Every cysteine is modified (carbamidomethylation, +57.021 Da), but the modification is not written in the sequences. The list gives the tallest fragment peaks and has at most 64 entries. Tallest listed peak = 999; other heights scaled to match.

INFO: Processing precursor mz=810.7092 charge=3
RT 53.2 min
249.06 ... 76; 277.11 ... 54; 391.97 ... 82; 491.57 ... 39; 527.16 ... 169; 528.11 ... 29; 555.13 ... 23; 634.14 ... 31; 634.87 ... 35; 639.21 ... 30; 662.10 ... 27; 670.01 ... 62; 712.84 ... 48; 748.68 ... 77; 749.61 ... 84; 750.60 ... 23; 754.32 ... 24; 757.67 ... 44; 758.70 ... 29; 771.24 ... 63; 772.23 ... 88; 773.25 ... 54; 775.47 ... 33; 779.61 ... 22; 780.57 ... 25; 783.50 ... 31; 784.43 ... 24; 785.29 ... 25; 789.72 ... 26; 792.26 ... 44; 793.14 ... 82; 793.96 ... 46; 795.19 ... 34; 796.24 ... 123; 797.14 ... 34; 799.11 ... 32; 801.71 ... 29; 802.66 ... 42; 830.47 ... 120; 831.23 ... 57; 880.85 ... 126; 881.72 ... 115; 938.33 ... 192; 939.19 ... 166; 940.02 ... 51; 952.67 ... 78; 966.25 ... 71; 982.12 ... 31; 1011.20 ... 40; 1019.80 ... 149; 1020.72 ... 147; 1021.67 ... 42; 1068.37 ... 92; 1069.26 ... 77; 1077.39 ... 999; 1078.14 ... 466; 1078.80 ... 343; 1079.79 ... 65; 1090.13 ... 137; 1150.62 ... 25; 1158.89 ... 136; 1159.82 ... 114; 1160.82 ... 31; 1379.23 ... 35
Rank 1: IYDYDTYNDLGDPDKDPALAR
ID confidence: near certain, 99%
Modified residues: none | Molecular formula: C107H156N26O39 | Precursor error: +1.4 ppm | Share of listed intensity explained: 38% | Backbone bonds with an ion: 7 of 20 | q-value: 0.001
Labelled peaks: 277.11 b2, 391.97 b3, 527.16 y5 or a4, 555.13 b4, 771.24 b6, 830.47 y15++, 880.85 y16++, 938.33 y17++, 952.67 b16++, 1019.80 y18++, 1077.39 y19++, 1158.89 y20++

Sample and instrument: Digestion: trypsin. These are CID spectra. Fragment masses are of low resolution, good to about 0.5 m/z.